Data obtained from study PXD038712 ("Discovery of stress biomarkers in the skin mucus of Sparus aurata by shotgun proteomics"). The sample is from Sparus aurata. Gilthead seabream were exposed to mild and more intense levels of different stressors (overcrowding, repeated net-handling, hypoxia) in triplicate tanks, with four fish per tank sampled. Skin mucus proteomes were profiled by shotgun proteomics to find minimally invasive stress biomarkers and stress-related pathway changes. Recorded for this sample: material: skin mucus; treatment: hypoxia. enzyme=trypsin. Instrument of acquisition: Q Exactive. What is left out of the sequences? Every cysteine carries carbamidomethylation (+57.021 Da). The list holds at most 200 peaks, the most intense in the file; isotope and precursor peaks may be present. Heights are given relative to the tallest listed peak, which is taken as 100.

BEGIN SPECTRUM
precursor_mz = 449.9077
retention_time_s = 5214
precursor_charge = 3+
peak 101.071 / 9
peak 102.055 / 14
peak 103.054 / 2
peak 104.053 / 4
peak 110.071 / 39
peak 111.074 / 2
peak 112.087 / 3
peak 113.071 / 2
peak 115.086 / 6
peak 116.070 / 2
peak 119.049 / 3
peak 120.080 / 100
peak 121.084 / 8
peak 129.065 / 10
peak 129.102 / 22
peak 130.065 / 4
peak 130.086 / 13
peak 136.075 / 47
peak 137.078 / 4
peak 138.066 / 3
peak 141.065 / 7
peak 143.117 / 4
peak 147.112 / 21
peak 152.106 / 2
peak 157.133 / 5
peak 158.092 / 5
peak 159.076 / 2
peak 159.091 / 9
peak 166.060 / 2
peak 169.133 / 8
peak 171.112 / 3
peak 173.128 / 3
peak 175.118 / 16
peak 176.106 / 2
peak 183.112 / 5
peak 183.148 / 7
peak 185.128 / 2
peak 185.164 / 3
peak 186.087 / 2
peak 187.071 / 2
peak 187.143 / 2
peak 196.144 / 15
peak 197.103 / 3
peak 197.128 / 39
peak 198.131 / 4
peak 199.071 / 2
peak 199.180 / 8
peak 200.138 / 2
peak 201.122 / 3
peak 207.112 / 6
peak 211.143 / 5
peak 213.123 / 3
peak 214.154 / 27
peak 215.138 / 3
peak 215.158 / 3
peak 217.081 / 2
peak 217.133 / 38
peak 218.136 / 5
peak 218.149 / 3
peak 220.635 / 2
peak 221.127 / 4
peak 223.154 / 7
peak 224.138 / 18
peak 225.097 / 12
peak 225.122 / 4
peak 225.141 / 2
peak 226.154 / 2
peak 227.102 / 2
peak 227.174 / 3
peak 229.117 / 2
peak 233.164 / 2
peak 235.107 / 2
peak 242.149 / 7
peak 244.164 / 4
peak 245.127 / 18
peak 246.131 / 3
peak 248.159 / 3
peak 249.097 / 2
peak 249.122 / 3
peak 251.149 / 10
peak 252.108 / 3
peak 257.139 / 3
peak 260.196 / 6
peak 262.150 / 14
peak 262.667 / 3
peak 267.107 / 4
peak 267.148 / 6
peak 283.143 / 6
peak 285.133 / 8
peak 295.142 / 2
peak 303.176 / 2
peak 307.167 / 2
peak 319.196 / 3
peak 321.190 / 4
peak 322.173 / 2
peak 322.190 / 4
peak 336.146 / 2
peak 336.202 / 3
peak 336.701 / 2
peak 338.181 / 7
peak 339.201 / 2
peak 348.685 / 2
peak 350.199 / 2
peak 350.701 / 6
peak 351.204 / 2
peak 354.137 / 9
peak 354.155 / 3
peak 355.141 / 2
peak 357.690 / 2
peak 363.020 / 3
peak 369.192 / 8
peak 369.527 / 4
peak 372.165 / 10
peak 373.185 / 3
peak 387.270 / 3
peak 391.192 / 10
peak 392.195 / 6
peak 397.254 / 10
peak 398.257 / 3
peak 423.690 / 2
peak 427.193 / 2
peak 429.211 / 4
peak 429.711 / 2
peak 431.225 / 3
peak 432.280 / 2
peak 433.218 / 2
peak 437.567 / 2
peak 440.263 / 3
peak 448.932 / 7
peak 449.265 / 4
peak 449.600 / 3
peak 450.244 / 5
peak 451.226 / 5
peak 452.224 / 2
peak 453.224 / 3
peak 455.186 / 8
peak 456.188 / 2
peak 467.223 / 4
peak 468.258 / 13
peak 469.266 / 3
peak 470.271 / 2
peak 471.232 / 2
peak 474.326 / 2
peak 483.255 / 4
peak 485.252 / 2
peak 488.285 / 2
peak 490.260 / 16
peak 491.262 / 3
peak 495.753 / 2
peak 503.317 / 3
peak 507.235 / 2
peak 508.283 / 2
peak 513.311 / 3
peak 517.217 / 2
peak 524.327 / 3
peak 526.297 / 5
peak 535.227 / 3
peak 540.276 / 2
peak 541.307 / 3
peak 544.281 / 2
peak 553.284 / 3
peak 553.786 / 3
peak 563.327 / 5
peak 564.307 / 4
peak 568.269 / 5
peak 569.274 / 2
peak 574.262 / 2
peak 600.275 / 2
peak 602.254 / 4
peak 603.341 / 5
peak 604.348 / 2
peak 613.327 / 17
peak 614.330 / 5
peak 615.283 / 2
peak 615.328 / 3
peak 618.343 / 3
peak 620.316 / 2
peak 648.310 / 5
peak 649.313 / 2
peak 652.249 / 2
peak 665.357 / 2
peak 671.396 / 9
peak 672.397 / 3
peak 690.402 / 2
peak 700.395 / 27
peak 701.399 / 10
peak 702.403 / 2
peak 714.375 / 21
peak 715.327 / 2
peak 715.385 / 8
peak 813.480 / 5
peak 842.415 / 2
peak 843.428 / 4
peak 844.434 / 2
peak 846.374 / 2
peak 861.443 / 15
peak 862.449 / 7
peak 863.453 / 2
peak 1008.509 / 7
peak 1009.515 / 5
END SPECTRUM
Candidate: YFSHLPLVESR [98%]
Elemental formula: C63H94N16O17 | Monoisotopic mass: 1346.6983 Da | Cleavages seen: 7 of 10 | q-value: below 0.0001 | Protein match: Rhophilin, Rho GTPase binding protein 2 (RHPN2, A0A671TLT5) | Species: Sparus aurata | Neutral mass: 1346.701 Da
Interpreted peaks:
175.12 y1
262.15 y2
391.19 y3
490.26 y4
603.34 y5
700.40 y6
350.70 y6++
813.48 y7
535.23 b4
648.31 b5
373.19 b6++
158.09 y1-NH3
517.22 b4-H2O
283.14 a2
507.24 a4
620.32 a5
338.18 int. SHL
354.16 int. FSH-H2O
372.17 int. FSH
485.25 int. FSHL
102.06 imm. E
110.07 imm. H
112.09 imm. R-NH3
120.08 imm. F
136.08 imm. Y
111.07 imm. H 13C
121.08 imm. F 13C
137.08 imm. Y 13C
351.20 y6++ 13C
491.26 y4 13C
604.35 y5 13C
649.31 b5 13C
701.40 y6 13C
702.40 y6 13C2
Apparently also in the isolation window: QLPFFTSEHIK, 3+, precursor 449.57. Ions: y1 147.11, b2 242.15, y2 260.20, b3 339.20, y3 397.25, y4 526.30, y5 613.33, y6 714.38, y7 861.44, y8 1008.51